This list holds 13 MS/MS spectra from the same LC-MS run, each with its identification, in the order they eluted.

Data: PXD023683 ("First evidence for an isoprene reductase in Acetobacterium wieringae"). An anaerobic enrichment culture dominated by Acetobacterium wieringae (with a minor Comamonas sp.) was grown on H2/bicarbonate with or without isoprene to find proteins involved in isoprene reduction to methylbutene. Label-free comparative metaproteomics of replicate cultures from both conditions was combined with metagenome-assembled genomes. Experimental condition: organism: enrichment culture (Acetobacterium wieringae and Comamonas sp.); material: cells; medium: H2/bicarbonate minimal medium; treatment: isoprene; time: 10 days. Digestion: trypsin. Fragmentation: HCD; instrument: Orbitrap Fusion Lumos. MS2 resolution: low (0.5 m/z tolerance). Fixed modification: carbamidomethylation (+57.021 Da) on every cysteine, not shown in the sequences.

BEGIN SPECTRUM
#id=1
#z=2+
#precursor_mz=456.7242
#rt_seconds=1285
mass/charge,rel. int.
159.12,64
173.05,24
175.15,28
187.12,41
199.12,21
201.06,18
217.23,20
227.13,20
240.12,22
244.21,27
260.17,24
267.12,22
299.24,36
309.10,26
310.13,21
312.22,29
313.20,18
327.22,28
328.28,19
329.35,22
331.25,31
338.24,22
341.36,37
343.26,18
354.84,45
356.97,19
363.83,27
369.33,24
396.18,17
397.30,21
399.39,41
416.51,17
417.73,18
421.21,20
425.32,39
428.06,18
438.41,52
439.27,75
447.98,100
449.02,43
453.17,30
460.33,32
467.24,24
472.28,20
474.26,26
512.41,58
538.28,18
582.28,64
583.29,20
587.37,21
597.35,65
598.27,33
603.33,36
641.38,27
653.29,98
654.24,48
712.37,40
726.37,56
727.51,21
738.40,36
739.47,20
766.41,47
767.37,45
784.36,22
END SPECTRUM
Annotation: a2 = 159.12, b2 = 187.12, y2 = 260.17, y5++ = 299.24, y3 = 331.25, y6++ = 363.83, y7++ = 399.39, precursor-H2O++ = 447.98, b4 = 453.17, y4 = 460.33, b5 = 582.28, b5 M+1 = 583.29, y5 = 597.35, y5 M+1 = 598.27, b6 = 653.29, b6 M+1 = 654.24, y6 = 726.37, y6 M+1 = 727.51, b7 = 766.41
Peptide matches:
1. DAEHEALK (confident)
Elemental formula: C38H61N11O15
Residues the ladder does not order: none

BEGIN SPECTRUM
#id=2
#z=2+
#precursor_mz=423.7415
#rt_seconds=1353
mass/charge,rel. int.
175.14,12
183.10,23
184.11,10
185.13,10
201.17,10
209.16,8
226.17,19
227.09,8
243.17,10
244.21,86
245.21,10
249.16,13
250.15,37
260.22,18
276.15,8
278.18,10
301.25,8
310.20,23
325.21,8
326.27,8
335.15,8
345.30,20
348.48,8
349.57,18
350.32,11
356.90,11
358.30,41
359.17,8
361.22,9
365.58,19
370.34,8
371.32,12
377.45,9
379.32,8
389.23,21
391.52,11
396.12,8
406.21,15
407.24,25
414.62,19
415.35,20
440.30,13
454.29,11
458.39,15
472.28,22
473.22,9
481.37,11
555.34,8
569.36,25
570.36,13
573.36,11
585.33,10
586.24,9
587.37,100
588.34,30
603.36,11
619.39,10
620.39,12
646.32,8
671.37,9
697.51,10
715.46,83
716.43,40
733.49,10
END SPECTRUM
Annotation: y2-H2O = 226.17, b2-NH3 = 243.17, y2 = 244.21, b2 = 260.22, y3 = 345.30, y6++ = 358.30, a3 = 361.22, b3 = 389.23, y4-H2O = 440.30, y4 = 458.39, y5-H2O = 569.36, b5-H2O = 585.33, y5 = 587.37, y5 M+1 = 588.34, b5 = 603.36, y6-H2O = 697.51, y6 = 715.46, y6 M+1 = 716.43
Peptide matches:
1. MKELTPK (confident)
Elemental formula: C37H67N9O11S
Residues the ladder does not order: P6-K7

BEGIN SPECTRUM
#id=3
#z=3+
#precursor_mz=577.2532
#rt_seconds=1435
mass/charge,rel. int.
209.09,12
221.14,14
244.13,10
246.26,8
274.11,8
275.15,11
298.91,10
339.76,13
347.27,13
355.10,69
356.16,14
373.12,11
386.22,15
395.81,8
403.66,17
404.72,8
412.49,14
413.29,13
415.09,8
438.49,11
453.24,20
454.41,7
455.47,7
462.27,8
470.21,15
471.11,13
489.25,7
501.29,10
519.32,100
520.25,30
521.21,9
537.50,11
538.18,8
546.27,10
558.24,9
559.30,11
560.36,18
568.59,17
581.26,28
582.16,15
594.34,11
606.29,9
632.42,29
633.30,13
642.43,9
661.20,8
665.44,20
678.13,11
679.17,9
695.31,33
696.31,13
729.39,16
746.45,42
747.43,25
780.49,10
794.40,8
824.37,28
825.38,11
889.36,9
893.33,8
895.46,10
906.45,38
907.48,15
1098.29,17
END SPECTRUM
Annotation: b2 = 209.09, y2 = 246.26, y3 = 347.27, b7-H2O++ = 403.66, b4 = 453.24, b4 M+1 = 454.41, y4 = 462.27, y5-H2O = 501.29, y5 = 519.32, y5 M+1 = 520.25, b5 = 581.26, b10++ = 606.29, y6 = 632.42, y6 M+1 = 633.30, b6 = 695.31, b6 M+1 = 696.31, y7-NH3 = 729.39, y7 = 746.45, y7 M+1 = 747.43, b7 = 824.37, b7 M+1 = 825.38, y8 = 906.45, y8 M+1 = 907.48
Peptide matches:
1. AHDEQNECNIGDTVK (confident)
Elemental formula: C68H108N22O29S
Residues the ladder does not order: A1-H2, D3-E4, V14-K15

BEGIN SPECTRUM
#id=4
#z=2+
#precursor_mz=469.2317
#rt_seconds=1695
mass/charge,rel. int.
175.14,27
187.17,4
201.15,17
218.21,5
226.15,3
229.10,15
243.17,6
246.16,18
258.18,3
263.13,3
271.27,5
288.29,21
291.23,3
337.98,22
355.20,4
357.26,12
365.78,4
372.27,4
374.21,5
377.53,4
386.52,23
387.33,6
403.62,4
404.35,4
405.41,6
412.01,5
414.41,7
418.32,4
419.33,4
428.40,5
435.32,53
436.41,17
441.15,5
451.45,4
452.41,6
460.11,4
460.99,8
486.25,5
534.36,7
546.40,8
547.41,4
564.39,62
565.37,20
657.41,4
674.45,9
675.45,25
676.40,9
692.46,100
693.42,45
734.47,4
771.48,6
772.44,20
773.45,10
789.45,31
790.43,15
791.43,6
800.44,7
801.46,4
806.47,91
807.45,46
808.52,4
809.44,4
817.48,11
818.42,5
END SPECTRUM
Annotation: y1 = 175.14, a2 = 218.21, b2-NH3 = 229.10, b2 = 246.16, y2-NH3 = 271.27, y2 = 288.29, y5-H2O++ = 337.98, b3-NH3 = 357.26, b3 = 374.21, y3-NH3 = 418.32, y3 = 435.32, y3 M+1 = 436.41, b4-NH3 = 486.25, y4-H2O = 546.40, y4 = 564.39, y4 M+1 = 565.37, y5-H2O = 674.45, y5-NH3 = 675.45, y5-NH3 M+1 = 676.40, y5 = 692.46, y5 M+1 = 693.42, y6-NH3 = 789.45, y6-NH3 M+1 = 790.43, y6 = 806.47, y6 M+1 = 807.45
Peptide matches:
1. MNQEFIR (confident)
Elemental formula: C40H64N12O12S
Residues the ladder does not order: none

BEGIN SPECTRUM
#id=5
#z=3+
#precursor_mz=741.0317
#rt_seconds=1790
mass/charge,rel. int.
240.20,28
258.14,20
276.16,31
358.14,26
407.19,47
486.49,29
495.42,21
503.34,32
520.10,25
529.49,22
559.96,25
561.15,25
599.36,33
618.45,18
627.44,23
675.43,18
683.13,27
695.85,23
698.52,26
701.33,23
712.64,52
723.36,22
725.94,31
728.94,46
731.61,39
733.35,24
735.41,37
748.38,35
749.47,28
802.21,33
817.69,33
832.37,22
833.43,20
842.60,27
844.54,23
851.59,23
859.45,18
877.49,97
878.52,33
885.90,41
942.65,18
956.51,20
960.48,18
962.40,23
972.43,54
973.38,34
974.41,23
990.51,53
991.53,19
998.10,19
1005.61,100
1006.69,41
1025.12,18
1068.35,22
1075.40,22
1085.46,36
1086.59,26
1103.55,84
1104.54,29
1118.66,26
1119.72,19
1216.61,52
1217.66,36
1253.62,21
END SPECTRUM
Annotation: y2-H2O = 258.14, y2 = 276.16, y3 = 407.19, y8++ or y4-NH3 = 503.34, y9++ = 559.96, y17+++ = 683.13, y12++ = 695.85, precursor-H2O+++ = 735.41, y6 = 748.38, b14++ = 802.21, b7 = 832.37, b15-H2O++ = 842.60, b15++ = 851.59, y7-H2O = 859.45, y7 = 877.49, y7 M+1 = 878.52, y15++ = 885.90, y16++ = 942.65, b9 = 990.51, b9 M+1 = 991.53, y8 = 1005.61, y8 M+1 = 1006.69, b10 = 1103.55, b10 M+1 = 1104.54, y9 = 1118.66, y9 M+1 = 1119.72, b11 = 1216.61, b11 M+1 = 1217.66
Peptide matches:
1. SSYNHNEGTIIKEEVIMEK (confident)
Elemental formula: C95H153N25O34S
Residues the ladder does not order: H5-E7, G8-T9, E18-K19

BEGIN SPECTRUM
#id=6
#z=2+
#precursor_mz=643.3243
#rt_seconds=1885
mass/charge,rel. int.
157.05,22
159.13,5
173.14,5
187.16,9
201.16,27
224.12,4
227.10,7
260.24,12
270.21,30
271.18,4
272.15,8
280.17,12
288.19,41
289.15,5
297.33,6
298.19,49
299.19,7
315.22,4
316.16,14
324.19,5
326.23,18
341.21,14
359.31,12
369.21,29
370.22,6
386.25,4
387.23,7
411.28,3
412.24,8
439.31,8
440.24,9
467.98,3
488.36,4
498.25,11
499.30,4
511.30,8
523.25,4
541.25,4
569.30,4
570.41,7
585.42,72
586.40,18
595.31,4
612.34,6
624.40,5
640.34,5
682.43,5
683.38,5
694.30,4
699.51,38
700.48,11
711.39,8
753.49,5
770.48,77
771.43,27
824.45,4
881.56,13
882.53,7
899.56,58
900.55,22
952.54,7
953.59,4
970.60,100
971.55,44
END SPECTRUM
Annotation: imm(W) = 159.13, y2 = 260.24, a2 = 288.19, b2-H2O = 298.19, b2 = 316.16, y3-H2O or y6-H2O++ = 341.21, y3 = 359.31, b3-H2O = 369.21, b3 = 387.23, y4 = 488.36, b4-H2O = 498.25, b4-H2O M+1 = 499.30, b5-H2O = 569.30, y5 = 585.42, y5 M+1 = 586.40, y6-NH3 = 682.43, b6-H2O = 683.38, y6 = 699.51, y6 M+1 = 700.48, y7-NH3 = 753.49, y7 = 770.48, y7 M+1 = 771.43, y8-H2O = 881.56, y8 = 899.56, y8 M+1 = 900.55, y9-H2O = 952.54, y9 = 970.60, y9 M+1 = 971.55
Peptide matches:
1. EWAEANPEVLK (confident)
Elemental formula: C58H88N14O19
Residues the ladder does not order: E1-W2, L10-K11

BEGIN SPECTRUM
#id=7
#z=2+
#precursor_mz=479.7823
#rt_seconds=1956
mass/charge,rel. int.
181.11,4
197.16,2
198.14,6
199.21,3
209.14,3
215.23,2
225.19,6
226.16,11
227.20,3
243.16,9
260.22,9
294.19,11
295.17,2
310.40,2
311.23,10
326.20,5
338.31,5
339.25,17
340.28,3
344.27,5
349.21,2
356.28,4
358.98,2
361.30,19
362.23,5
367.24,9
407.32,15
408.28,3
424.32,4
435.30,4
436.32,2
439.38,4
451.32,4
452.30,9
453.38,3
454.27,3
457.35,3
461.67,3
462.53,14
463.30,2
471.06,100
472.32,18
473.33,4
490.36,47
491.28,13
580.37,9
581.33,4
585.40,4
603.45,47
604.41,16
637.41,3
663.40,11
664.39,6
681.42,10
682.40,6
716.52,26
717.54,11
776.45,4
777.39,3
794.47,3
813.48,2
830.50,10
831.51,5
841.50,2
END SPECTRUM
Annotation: a2 = 215.23, b2-H2O = 225.19, b2-NH3 = 226.16, b2 = 243.16, y2 = 260.22, b3-H2O = 338.31, b3-NH3 = 339.25, y3-NH3 = 344.27, b3 = 356.28, y3 = 361.30, y3 M+1 = 362.23, b4-H2O = 451.32, b4-NH3 = 452.30, b4-NH3 M+1 = 453.38, precursor-H2O++ = 471.06, y4-H2O = 472.32, y4 = 490.36, y4 M+1 = 491.28, b5-H2O = 580.37, y5-H2O = 585.40, y5 = 603.45, y5 M+1 = 604.41, b6-H2O = 681.42, y6 = 716.52, y6 M+1 = 717.54, b7-H2O = 794.47, y7-NH3 = 813.48, y7 = 830.50, y7 M+1 = 831.51
Peptide matches:
1. QNLLETIK (confident)
Elemental formula: C42H75N11O14
Residues the ladder does not order: I7-K8

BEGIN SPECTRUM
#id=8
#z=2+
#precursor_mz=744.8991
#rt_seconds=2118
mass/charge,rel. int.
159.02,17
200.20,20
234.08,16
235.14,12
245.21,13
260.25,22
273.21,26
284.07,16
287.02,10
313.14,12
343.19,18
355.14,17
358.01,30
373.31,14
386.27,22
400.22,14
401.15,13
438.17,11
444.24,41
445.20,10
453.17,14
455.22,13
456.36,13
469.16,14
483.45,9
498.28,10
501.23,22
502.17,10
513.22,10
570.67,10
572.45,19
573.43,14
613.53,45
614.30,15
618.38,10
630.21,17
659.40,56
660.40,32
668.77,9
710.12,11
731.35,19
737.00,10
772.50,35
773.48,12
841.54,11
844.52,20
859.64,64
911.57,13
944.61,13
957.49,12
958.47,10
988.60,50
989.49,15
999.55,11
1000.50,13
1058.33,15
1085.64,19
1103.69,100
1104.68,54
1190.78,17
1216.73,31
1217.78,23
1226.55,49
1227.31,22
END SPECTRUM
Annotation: b2 = 159.02, a3 = 245.21, y2 = 260.25, b3 = 273.21, y3 = 373.31, b4 = 386.27, y4 = 444.24, y4 M+1 = 445.20, b5 = 501.23, y6 = 572.45, b6 = 630.21, y7 = 659.40, y8 = 772.50, y8 M+1 = 773.48, y9-H2O = 841.54, y9 = 859.64, b10-NH3 = 957.49, y10 = 988.60, y10 M+1 = 989.49, y11-H2O = 1085.64, y11 = 1103.69, y11 M+1 = 1104.68, y12 = 1216.73, y12 M+1 = 1217.78
Peptide matches:
1. SANLDESLSGAALLK (confident)
Elemental formula: C63H109N17O24
Residues the ladder does not order: S1-A2, G10-A11, L14-K15

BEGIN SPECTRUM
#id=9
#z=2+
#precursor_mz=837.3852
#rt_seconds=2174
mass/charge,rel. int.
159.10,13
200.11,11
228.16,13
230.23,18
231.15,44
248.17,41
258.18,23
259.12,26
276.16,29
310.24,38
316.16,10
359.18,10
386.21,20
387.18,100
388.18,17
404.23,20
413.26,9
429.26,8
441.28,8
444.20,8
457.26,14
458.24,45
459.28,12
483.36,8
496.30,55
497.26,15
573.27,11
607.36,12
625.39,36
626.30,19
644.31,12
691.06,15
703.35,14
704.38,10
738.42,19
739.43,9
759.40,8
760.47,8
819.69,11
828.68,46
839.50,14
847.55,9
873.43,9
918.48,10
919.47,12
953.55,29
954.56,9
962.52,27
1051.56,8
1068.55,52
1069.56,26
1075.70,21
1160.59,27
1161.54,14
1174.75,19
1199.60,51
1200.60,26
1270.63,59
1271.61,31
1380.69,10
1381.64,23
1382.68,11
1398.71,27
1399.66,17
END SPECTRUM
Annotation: imm(W) = 159.10, a2 = 248.17, b2-H2O = 258.18, b2-NH3 = 259.12, b2 = 276.16, y2 = 310.24, b3-H2O = 386.21, b3-NH3 = 387.18, b3-NH3 M+1 = 388.18, b3 = 404.23, b4-H2O = 457.26, b4-NH3 = 458.24, b4-NH3 M+1 = 459.28, y3 = 496.30, y3 M+1 = 497.26, y4-H2O = 607.36, y4 = 625.39, y4 M+1 = 626.30, b6-H2O = 703.35, y5 = 738.42, y5 M+1 = 739.43, precursor-H2O++ = 828.68, y6 = 839.50, b8-H2O = 918.48, b8-NH3 = 919.47, y7 = 953.55, y7 M+1 = 954.56, y8-NH3 = 1051.56, y8 = 1068.55, y8 M+1 = 1069.56, b10-H2O = 1160.59, y9 = 1199.60, y9 M+1 = 1200.60, y10 = 1270.63, y10 M+1 = 1271.61, y11-H2O = 1380.69, y11-NH3 = 1381.64, y11-NH3 M+1 = 1382.68, y11 = 1398.71, y11 M+1 = 1399.66
Peptide matches:
1. QFQAMDNTLEWYK (confident)
Elemental formula: C76H108N18O23S
Residues the ladder does not order: Q1-F2, Y12-K13

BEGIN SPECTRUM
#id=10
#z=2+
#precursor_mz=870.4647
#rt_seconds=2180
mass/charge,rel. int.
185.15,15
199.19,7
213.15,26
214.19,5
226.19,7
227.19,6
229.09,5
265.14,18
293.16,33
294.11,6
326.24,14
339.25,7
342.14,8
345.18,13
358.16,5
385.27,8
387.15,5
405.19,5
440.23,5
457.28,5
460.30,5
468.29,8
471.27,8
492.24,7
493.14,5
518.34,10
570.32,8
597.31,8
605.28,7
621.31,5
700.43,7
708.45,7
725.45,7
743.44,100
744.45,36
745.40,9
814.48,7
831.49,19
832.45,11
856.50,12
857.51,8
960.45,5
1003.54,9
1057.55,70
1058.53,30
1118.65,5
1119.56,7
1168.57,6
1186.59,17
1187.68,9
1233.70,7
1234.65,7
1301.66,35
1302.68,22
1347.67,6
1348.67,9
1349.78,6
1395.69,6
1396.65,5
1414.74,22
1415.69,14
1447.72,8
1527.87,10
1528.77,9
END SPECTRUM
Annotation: a2 = 185.15, b2 = 213.15, b3 = 326.24, y3 = 385.27, y7-NH3 = 814.48, y7 = 831.49, y7 M+1 = 832.45, y8 = 960.45, y9 = 1057.55, y9 M+1 = 1058.53, y10-H2O = 1168.57, y10 = 1186.59, y10 M+1 = 1187.68, y11 = 1301.66, y11 M+1 = 1302.68, y12 = 1414.74, y12 M+1 = 1415.69, y13 = 1527.87, y13 M+1 = 1528.77
Peptide matches:
1. IVILDEPEPYGEPLR (confident)
Elemental formula: C80H126N18O25
Residues the ladder does not order: I1-V2, P9-E12, P13-R15

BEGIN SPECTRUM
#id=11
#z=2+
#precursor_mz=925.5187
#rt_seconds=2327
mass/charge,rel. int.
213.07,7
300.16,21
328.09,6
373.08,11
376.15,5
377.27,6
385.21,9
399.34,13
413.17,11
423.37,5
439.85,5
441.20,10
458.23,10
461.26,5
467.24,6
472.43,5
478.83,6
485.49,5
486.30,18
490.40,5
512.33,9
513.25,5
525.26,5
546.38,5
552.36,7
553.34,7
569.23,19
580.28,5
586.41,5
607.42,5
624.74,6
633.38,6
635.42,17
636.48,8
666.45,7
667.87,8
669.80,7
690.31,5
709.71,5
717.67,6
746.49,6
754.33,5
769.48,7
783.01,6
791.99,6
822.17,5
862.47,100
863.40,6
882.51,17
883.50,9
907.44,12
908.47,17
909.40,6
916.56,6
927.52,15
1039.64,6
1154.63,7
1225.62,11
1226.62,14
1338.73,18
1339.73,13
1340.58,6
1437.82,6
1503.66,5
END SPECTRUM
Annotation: b3 = 300.16, a4 = 385.21, b4 = 413.17, y3 = 423.37, b5 = 512.33, b6-H2O = 607.42, y5 = 635.42, y5 M+1 = 636.48, y11++ = 669.80, y6-NH3 = 746.49, y7-H2O = 908.47, precursor-H2O++ = 916.56, y8 = 1039.64, y9 = 1154.63, y10 = 1225.62, y11 = 1338.73, y11 M+1 = 1339.73, y12 = 1437.82
Peptide matches:
1. IADLVLADLYKPDYIK (confident)
Elemental formula: C88H140N18O25
Residues the ladder does not order: I1-D3, L9-K11, P12-D13, Y14-K16

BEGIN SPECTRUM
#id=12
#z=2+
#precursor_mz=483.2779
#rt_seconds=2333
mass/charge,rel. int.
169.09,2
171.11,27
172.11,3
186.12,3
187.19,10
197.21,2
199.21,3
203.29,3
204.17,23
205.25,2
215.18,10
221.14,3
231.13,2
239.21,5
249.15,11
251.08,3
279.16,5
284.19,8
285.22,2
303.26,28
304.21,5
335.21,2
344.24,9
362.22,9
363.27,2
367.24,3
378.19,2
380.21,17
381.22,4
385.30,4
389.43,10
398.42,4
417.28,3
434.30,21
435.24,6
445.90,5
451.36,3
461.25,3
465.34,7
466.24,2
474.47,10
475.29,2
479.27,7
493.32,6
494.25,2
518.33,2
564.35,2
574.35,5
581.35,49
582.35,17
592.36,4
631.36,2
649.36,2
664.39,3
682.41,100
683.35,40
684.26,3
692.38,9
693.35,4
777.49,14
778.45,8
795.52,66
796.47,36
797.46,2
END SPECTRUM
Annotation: b2 = 171.11, y2-H2O = 186.12, y2-NH3 = 187.19, y2 = 204.17, b3 = 284.19, y3 = 303.26, b4-H2O = 367.24, b4 = 385.30, y7-H2O++ = 389.43, y4-NH3 = 417.28, y4 = 434.30, y4 M+1 = 435.24, precursor-H2O++ = 474.47, y5-NH3 = 564.35, y5 = 581.35, y5 M+1 = 582.35, y6-H2O = 664.39, y6 = 682.41, y6 M+1 = 683.35, y7-H2O = 777.49, y7 = 795.52, y7 M+1 = 796.47
Peptide matches:
1. GLLTFMVGK (confident)
Elemental formula: C45H76N10O11S
Residues the ladder does not order: G1-L2, G8-K9

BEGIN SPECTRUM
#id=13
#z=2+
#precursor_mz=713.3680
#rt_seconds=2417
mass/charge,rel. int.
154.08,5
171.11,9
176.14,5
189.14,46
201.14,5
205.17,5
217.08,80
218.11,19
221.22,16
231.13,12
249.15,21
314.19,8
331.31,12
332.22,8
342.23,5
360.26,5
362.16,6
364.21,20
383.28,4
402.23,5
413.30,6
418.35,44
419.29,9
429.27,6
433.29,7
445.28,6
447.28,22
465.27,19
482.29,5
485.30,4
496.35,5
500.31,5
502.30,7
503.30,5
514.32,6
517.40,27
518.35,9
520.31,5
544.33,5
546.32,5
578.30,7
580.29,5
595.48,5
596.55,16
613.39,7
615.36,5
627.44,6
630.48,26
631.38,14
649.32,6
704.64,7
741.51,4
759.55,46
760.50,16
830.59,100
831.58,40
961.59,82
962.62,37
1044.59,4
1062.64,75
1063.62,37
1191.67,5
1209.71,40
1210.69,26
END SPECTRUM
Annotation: a2 = 189.14, y2-NH3 = 201.14, b2 = 217.08, y3-NH3 = 314.19, y3 = 331.31, b3 = 364.21, y4 = 418.35, y4 M+1 = 419.29, b4-H2O = 447.28, b4 = 465.27, y5-NH3 = 500.31, y5 = 517.40, y5 M+1 = 518.35, b5-H2O = 578.30, y11-H2O++ = 596.55, y6-NH3 = 613.39, y6 = 630.48, y6 M+1 = 631.38, b6-H2O = 649.32, y7-H2O = 741.51, y7 = 759.55, y7 M+1 = 760.50, y8 = 830.59, y8 M+1 = 831.58, y9 = 961.59, y9 M+1 = 962.62, y10-H2O = 1044.59, y10 = 1062.64, y10 M+1 = 1063.62, y11-H2O = 1191.67, y11 = 1209.71, y11 M+1 = 1210.69
Peptide matches:
1. SEFTMAEIVSLAK (confident)
Elemental formula: C63H104N14O21S
Residues the ladder does not order: S1-E2, L11-K13